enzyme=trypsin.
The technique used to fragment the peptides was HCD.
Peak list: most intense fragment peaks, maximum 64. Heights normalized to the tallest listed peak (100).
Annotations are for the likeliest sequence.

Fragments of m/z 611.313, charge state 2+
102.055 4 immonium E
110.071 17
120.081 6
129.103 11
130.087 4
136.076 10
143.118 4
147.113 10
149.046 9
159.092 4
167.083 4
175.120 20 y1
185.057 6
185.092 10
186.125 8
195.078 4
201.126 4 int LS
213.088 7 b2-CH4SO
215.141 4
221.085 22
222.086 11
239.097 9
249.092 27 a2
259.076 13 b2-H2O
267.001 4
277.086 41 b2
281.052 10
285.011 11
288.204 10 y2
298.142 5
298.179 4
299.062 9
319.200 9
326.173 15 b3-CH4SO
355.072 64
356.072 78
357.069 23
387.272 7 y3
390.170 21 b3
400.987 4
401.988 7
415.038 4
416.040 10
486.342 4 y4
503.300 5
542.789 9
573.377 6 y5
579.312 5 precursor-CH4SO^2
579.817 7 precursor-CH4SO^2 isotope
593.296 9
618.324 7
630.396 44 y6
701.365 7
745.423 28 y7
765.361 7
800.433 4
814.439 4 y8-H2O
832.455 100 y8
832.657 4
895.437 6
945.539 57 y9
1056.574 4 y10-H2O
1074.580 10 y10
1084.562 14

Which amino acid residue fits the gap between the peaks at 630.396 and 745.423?
The residue matching the gap of 115.027 is aspartate (D), residue mass 115.027.

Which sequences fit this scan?
* M[+15.9949]ELSDGSVVIR [99%]

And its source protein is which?
Large ribosomal subunit protein bL31m (MRPL36, P36531), residues 49 to 59.

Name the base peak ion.
mz=832.455; ion=y8; description=the last 8 residues (SDGSVVIR), charge 1+

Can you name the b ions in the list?
b2 and b3.